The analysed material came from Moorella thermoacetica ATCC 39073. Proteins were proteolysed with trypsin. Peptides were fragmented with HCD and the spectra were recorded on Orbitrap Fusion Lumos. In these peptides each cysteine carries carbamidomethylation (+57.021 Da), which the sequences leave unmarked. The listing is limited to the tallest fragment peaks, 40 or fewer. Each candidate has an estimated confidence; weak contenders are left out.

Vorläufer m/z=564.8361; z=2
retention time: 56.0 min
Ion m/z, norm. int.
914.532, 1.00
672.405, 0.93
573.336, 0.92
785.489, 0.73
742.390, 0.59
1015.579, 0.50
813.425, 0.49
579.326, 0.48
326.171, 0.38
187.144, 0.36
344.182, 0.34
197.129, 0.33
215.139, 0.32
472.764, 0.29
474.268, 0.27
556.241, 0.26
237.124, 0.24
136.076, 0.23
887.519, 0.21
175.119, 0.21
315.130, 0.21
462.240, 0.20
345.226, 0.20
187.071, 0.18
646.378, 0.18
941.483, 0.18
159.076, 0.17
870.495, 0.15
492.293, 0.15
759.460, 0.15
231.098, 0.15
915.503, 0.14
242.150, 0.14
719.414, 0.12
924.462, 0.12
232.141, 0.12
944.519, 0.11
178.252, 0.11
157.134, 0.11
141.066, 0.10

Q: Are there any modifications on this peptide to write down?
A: No modification to report.

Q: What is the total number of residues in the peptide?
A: 10 residues in total.

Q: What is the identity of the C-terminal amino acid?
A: R (arginine).

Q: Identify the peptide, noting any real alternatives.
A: ITELVVEVAR, near certain

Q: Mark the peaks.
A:
y8: 914.532
y6: 672.405
y5: 573.336
y7: 785.489
y9: 1015.579
b3-H2O: 326.171
a2: 187.144
b3: 344.182
b2-H2O: 197.129
b2: 215.139
y4: 474.268
y1: 175.119
y3: 345.226
internal TE: 231.098
Likely also present: GEQAYSFLGR (2+, m/z 564.28): b2 187.071, y2 232.141, b3 315.130, y4 492.293, y5 579.326, y6 742.390, y7 813.425, y8 941.483